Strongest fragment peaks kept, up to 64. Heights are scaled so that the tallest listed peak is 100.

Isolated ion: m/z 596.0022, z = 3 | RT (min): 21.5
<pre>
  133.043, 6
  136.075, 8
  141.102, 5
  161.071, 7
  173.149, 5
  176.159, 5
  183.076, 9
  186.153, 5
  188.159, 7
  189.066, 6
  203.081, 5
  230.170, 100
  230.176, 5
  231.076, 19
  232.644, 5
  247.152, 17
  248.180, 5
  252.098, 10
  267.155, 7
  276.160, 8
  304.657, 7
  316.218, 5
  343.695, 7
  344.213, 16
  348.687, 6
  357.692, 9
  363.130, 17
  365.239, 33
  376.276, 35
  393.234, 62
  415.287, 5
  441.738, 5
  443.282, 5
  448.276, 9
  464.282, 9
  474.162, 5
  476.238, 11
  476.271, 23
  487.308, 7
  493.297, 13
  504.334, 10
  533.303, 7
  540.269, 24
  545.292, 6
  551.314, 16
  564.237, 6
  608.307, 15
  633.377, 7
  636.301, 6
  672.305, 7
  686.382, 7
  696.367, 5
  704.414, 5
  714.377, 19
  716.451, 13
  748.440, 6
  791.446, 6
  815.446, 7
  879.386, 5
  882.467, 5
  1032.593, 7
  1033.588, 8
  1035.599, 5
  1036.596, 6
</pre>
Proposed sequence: (+229.16)-PHSYPALSAEQK(+229.16)
Confidence in the match: secure
Mods: a TMT 6/10/11-plex tag on the N-terminus and a TMT 6/10/11-plex tag on K12; Formula: C75[13C]8H130N18[15N]2O23; Calculated mass: 1784.9827 Da; Precursor error: +1.2 ppm; Bonds covered: 9 of 11; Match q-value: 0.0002; Source protein: Fructose-bisphosphate aldolase C (Aldoc, P09117); Position in protein: 2-13; Species: Rattus norvegicus; Order taken from the database: P1-H2, P5-A6
What each peak is: 376.276 is y1, 504.334 is y2, 633.377 is y3, 704.414 is y4, 791.446 is y5, 464.282 is b2, 232.644 is b2++, 551.314 is b3, 276.160 is b3++, 714.377 is b4, 357.692 is b4++, 882.467 is b6, 441.738 is b6++, 487.308 is y2-NH3, 533.303 is b3-H2O, 267.155 is b3-H2O++, 696.367 is b4-H2O, 348.687 is b4-H2O++, 686.382 is a4, 136.075 is immonium Y, 230.170 is tag ion

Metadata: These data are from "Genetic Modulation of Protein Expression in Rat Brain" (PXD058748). This sample is of Rattus norvegicus origin. Conditions of this sample: material: whole brain. The digestion used trypsin. Spectra were acquired by HCD fragmentation; the instrument was Orbitrap Fusion.